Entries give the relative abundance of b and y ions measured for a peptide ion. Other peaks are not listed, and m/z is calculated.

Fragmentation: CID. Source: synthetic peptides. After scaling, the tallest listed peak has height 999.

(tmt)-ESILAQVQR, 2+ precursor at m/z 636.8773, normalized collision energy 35
301.174[10] y5 2+
303.178[50] y2
357.716[20] y6 2+
359.213[569] b1
402.246[110] y3
446.245[390] b2
457.775[50] y8 2+
530.305[190] y4
559.329[669] b3
601.342[500] y5
672.413[989] b4
714.426[629] y6
743.450[509] b5
827.510[310] y7
871.509[969] b6
914.542[999] y8
970.577[539] b7
1098.636[529] b8

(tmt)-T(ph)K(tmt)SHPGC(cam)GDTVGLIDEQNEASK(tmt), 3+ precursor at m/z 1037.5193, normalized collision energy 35
376.276[270] y1
384.725[50] b2 2+
389.219[20] y5 2+
411.184[80] b1
428.241[10] b3 2+
453.248[20] y6 2+
463.308[210] y2
496.770[100] b4 2+
534.345[280] y3
545.297[50] b5 2+
575.283[30] y8 2+
653.823[30] b7 2+
663.387[160] y4
682.333[70] b8 2+
688.367[120] y10 2+
739.847[519] b9 2+
766.412[310] y12 2+
768.442[60] b2
777.430[410] y5
790.371[100] b10 2+
816.936[150] y13 2+
839.905[150] b11 2+
855.474[60] b3
868.416[170] b12 2+
874.449[100] y14 2+
905.489[340] y6
924.958[420] b13 2+
981.500[719] b14 2+
982.975[260] y16 2+
992.533[669] b4
1011.486[470] y17 2+
1039.013[10] b15 2+
1060.012[999] y18 2+
1089.586[130] b5
1103.534[140] b16 2+
1128.542[180] y19 2+
1146.607[90] b6
1149.558[659] y8
1167.564[160] b17 2+
1172.058[80] y20 2+
1224.585[80] b18 2+
1262.643[370] y9
1289.106[110] b19 2+
1324.625[130] b20 2+
1350.687[360] y21 2+
1363.659[20] b8
1368.141[60] b21 2+
1375.727[120] y10
1432.748[559] y11
1478.686[170] b9
1531.817[110] y12
1579.734[20] b10
1632.864[330] y13
1747.891[30] y14
1804.913[40] y15

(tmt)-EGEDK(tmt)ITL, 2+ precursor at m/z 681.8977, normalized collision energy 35
359.213[100] b1
416.234[30] b2
509.284[320] b5 2+
545.277[150] b3
565.827[609] b6 2+
616.350[340] b7 2+
660.304[999] b4
703.492[649] y4
818.518[120] y5
947.561[20] y6
1004.583[190] y7
1130.646[10] b6

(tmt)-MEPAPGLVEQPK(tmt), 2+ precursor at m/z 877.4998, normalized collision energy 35
361.211[150] b1
376.276[200] y1
471.795[10] y6 2+
473.328[699] y2
490.253[739] b2
500.305[20] y7 2+
548.832[60] y8 2+
584.350[180] y9 2+
587.306[80] b3
601.387[140] y3
632.877[40] y10 2+
658.343[410] b4
697.398[30] y11 2+
730.430[190] y4
755.396[60] b5
812.417[110] b6
829.498[230] y5
925.501[200] b7
942.582[110] y6
999.604[60] y7
1024.570[190] b8
1096.656[609] y8
1153.612[350] b9
1167.693[40] y9
1264.746[999] y10
1281.671[689] b10
1378.724[80] b11
1393.789[90] y11

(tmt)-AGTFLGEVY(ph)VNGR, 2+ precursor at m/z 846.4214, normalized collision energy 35
301.207[230] b1
346.183[90] y3
358.229[200] b2
445.252[230] y4
458.700[90] y7 2+
459.276[280] b3
487.211[30] y8 2+
606.345[450] b4
617.287[50] y10 2+
667.811[60] y11 2+
688.281[320] y5
696.321[60] y12 2+
719.429[689] b5
776.450[280] b6
787.350[649] y6
905.493[819] b7
916.392[70] y7
973.414[999] y8
1004.561[430] b8
1086.498[390] y9
1233.566[260] y10
1247.591[180] b9
1334.614[170] y11
1346.660[150] b10
1391.635[250] y12
1460.702[100] b11
1517.724[220] b12

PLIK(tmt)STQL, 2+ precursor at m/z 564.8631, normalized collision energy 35
211.144[130] b2
260.160[90] y2
324.228[60] b3
341.247[120] b4 2+
361.208[60] y3
384.763[40] b5 2+
403.253[20] y5 2+
435.287[170] b6 2+
448.240[110] y4
459.795[70] y6 2+
499.316[999] b7 2+
516.337[80] y7 2+
681.486[380] b4
768.518[140] b5
805.498[230] y5
869.566[290] b6
918.582[190] y6
1031.666[10] y7

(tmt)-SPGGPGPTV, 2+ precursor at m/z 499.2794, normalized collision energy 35
316.187[269] y3
317.202[538] b1
470.261[903] y5
471.276[384] b3
527.282[192] y6
528.298[999] b4
681.357[538] y8
682.372[557] b6
880.473[38] b8

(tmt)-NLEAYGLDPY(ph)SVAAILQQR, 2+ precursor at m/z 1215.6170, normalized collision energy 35
431.236[10] y3
457.297[20] b2
544.320[60] y4
586.340[90] b3
657.404[110] y5
728.441[40] y6
799.478[50] y7
820.440[100] b5
877.462[70] b6
898.547[20] y8
985.579[20] y9
990.546[110] b7
1105.573[999] b8
1228.609[40] y10
1325.661[949] y11
1440.688[80] y12
1553.772[10] y13
1610.794[70] y14
1702.793[20] b13
1773.857[60] y15
1844.894[40] y16
1886.914[30] b15

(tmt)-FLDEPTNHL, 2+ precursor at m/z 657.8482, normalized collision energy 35
269.161[110] y2
377.239[50] b1
383.204[40] y3
413.190[20] y7 2+
469.733[10] y8 2+
484.251[20] y4
490.323[50] b2
581.304[290] y5
592.301[759] b8 2+
605.350[999] b3
710.347[170] y6
734.392[559] b4
825.374[20] y7
831.445[20] b5
932.493[140] b6
938.458[30] y8
1046.536[549] b7

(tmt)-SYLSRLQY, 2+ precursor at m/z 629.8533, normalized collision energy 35
310.140[40] y2
317.202[220] b1
390.224[20] y6 2+
418.745[739] b5 2+
423.224[40] y3
471.756[10] y7 2+
475.287[260] b6 2+
480.266[290] b2
539.316[999] b7 2+
579.325[100] y4
593.350[709] b3
666.357[210] y5
680.382[230] b4
779.441[260] y6
836.483[90] b5
942.504[380] y7
949.567[50] b6
1077.625[30] b7